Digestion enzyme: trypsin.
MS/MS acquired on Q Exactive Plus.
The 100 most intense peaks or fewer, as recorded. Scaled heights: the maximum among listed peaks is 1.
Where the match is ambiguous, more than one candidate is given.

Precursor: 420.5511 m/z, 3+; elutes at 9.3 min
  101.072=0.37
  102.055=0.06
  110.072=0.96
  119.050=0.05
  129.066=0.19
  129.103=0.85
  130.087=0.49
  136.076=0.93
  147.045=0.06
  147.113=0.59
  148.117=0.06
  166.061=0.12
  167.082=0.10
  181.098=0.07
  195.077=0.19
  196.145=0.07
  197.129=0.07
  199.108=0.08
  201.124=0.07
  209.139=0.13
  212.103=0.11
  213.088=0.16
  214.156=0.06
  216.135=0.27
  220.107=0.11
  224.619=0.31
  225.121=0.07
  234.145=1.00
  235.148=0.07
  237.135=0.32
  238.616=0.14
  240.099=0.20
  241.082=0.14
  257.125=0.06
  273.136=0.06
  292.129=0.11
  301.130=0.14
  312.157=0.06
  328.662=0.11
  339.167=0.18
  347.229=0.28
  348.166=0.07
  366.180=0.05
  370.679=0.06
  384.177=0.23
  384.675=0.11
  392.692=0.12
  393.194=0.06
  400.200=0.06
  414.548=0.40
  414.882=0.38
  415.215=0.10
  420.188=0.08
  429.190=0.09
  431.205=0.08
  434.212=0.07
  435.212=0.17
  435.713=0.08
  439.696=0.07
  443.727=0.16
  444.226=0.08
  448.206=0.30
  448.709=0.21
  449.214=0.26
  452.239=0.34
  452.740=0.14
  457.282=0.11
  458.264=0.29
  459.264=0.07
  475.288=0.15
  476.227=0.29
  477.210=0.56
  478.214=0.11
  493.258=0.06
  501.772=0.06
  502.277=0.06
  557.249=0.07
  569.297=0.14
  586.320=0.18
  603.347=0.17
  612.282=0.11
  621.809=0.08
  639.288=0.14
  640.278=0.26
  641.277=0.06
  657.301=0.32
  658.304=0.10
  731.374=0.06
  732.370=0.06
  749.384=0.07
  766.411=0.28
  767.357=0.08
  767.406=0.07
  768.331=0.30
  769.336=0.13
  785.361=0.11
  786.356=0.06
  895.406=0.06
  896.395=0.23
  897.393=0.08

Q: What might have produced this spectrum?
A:
1. QEVHYQQISK, 99%

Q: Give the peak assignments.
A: {"101.072": "a1+", "102.055": "E immonium", "110.072": "H immonium", "129.103": "y1-H2O+", "130.087": "y1-NH3+", "136.076": "Y immonium", "147.113": "y1+", "148.117": "y1+ 13C", "201.124": "internal IS", "209.139": "internal VH-CO", "216.135": "y2-H2O+", "234.145": "y2+", "235.148": "y2+ 13C", "237.135": "internal VH", "238.616": "b4-H2O++", "240.099": "b2-H2O+", "241.082": "b2-NH3+", "257.125": "internal QQ", "273.136": "internal HY-CO", "292.129": "internal YQ", "301.130": "internal HY", "339.167": "b3-H2O+", "347.229": "y3+", "348.166": "internal EVH-H2O", "366.180": "internal EVH", "384.177": "b6-H2O++", "400.200": "internal VHY", "414.548": "precursor-H2O+++", "414.882": "precursor-H2O+++ 13C", "415.215": "precursor-H2O+++ 13C2", "420.188": "internal YQQ", "429.190": "internal HYQ", "443.727": "y7-NH3++", "444.226": "y7-NH3++ 13C", "448.206": "b7-H2O++", "448.709": "b7-H2O++ 13C", "452.239": "y7++", "452.740": "y7++ 13C", "457.282": "y4-H2O+", "458.264": "y4-NH3+", "459.264": "y4-NH3+ 13C", "475.288": "y4+", "476.227": "b4-H2O+", "477.210": "b4-NH3+", "478.214": "b4-NH3+ 13C", "493.258": "y8-NH3++", "501.772": "y8++", "502.277": "y8++ 13C", "557.249": "internal HYQQ", "586.320": "y5-NH3+", "603.347": "y5+", "639.288": "b5-H2O+", "640.278": "b5-NH3+", "641.277": "b5-NH3+ 13C", "657.301": "b5+", "658.304": "b5+ 13C", "749.384": "y6-NH3+", "766.411": "y6+", "768.331": "b6-NH3+", "769.336": "b6-NH3+ 13C", "785.361": "b6+", "895.406": "b7-H2O+", "896.395": "b7-NH3+", "897.393": "b7-NH3+ 13C"}

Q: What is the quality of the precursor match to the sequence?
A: theoretical_mz=420.5508; error=+0.7 ppm.

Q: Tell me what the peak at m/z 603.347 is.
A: Ion: y5+. m/z: 603.347. Corresponds to the last 5 residues (QQISK), charge 1+.

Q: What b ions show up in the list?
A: b5 and b6.